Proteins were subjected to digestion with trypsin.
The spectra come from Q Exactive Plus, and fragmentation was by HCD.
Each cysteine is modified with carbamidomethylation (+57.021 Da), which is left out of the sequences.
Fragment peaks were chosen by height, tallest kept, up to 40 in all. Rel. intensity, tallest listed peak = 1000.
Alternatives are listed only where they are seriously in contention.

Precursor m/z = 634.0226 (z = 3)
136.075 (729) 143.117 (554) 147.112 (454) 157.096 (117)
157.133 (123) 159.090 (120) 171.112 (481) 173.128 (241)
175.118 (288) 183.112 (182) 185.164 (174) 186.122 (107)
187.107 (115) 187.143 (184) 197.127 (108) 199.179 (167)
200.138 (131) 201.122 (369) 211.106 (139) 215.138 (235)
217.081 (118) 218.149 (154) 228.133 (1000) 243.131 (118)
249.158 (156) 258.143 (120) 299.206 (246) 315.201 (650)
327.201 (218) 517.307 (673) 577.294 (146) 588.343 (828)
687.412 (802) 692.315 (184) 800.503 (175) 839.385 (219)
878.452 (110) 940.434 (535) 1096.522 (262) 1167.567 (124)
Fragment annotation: 175.118: y1; 517.307: y5; 588.343: y6; 687.412: y7; 800.503: y8; 228.133: b2; 327.201: b3; 211.106: b2-NH3; 200.138: a2; 299.206: a3; 258.143: internal TVG
Suggested sequence: VQVATTVGAGDTLVAGTIAR
P(correct): 90%
PTMs: none | Formula: C81H142N24O28 | Theoretical neutral mass: 1899.0425 Da | Matched intensity: 39% | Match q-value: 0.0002 | Order taken from the database: V1-Q2, A4-T12, G16-A19